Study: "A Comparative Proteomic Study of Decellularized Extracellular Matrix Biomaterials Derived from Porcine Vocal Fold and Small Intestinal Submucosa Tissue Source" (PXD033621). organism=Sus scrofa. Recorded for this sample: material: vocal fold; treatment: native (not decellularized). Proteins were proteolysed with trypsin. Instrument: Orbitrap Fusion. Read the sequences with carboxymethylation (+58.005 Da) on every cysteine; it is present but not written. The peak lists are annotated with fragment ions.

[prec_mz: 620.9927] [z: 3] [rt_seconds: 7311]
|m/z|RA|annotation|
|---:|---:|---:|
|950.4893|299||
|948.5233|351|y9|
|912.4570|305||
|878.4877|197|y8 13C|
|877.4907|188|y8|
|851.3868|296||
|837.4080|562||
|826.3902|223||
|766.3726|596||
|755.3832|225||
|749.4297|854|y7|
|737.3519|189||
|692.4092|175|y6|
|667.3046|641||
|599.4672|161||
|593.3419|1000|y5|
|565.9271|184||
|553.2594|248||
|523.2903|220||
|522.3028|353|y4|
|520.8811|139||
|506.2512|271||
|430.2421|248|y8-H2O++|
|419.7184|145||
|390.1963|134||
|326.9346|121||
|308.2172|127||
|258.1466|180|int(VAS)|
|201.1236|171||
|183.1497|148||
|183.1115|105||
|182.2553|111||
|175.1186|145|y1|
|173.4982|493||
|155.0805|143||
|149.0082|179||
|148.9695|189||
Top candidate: GTPLVCNGLAQGVASFLR - 90%
Mods: only the fixed ones
Monoisotopic mass: 1859.9564 Da
Error: -0.1 ppm
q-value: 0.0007
Order not shown by the fragments: G1-L9, S15-L17